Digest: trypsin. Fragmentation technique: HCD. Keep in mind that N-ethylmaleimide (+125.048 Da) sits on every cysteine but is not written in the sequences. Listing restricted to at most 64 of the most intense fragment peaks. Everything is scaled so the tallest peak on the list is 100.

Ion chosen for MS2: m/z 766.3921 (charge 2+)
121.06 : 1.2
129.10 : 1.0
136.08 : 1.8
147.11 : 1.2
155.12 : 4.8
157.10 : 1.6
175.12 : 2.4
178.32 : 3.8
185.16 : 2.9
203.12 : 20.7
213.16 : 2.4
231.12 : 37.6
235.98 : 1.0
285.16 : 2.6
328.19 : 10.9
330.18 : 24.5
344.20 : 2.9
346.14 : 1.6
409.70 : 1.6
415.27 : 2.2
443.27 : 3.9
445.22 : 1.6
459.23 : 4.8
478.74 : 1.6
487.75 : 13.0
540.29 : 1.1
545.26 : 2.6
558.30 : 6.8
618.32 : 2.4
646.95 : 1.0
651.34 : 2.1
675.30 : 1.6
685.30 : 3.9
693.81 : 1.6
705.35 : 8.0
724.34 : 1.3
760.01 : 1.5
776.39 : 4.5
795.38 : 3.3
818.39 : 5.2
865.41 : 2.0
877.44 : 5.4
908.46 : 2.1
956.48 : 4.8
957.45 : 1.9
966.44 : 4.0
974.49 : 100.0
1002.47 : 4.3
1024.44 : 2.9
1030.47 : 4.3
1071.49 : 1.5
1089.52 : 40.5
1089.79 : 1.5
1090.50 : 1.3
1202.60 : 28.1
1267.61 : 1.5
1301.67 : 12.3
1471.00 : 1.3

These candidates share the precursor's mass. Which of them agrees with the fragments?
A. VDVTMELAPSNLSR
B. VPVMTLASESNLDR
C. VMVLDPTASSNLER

The peptide is VMVLDPTASSNLER (C). Compare the matched b and y ions: 3 for A, 1 for B and 16 for C.

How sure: firm
Labelled peaks:
mz,ion
175.12,y1
185.16,internal-VL-CO
203.12,a2
213.16,internal-VL
231.12,b2
328.19,internal-VLD
330.18,b3
344.20,internal-MVL
415.27,a4
443.27,b4
459.23,internal-MVLD
478.74,y9-H2O^2
487.75,y9^2
540.29,b5-H2O
545.26,y10^2
558.30,b5
618.32,y5
651.34,y12^2
705.35,y6
776.39,y7
877.44,y8
956.48,y9-H2O
974.49,y9
1089.52,y10
1202.60,y11
1301.67,y12